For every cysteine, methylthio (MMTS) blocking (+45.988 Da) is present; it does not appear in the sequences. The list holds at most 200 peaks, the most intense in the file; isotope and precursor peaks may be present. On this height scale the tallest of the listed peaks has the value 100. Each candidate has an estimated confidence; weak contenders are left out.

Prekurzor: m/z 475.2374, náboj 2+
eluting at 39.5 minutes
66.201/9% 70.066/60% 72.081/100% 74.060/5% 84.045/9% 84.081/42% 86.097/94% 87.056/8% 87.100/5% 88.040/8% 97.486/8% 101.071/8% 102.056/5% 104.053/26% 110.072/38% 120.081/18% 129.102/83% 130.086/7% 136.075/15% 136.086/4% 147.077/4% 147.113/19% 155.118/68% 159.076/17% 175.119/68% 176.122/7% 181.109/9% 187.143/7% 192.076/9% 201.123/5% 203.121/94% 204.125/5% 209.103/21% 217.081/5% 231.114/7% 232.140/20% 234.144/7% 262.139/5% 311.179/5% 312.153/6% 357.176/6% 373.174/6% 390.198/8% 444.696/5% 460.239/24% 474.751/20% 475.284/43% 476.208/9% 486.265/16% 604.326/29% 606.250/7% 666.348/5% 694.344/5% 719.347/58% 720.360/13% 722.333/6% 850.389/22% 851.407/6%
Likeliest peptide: VMDTIQDK
Est. probability: 99%
Mods: none
Elemental formula: C39H68N10O15S
Precursor mass error: +1.7 ppm
Share of listed intensity explained: 54%
Backbone bonds with an ion: 6 of 7
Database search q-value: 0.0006
Protein match: Proteasome component ECM29 (ECM29, P38737)
Protein positions: 855-862
Measured neutral mass: 948.460 Da
Order taken from the database: T4-I5
Peaks accounted for:
y1+	147.113
y2+	262.139
y3+	390.198
y5+	604.326
y6+	719.347
y7+	850.389
b2+	231.114
y1-H2O+	129.102
y1-NH3+	130.086
y3-NH3+	373.174
y4-NH3+	486.265
a2+	203.121
internal DT	217.081
internal IQD	357.176
immonium V	72.081
immonium T	74.060
immonium Q-NH3	84.045
immonium K-NH3	84.081
immonium L/I	86.097
immonium D	88.040
immonium Q	101.071
immonium M	104.053
immonium L/I M+1	87.100
a2+ M+1	204.125

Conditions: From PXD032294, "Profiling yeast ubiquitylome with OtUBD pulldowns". Sampled organism(s): Saccharomyces cerevisiae. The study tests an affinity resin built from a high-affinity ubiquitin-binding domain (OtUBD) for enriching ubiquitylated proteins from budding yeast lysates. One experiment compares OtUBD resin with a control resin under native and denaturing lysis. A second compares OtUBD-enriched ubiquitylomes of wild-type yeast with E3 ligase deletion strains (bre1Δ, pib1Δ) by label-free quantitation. The digesting enzyme was trypsin. Instrument used: Q Exactive.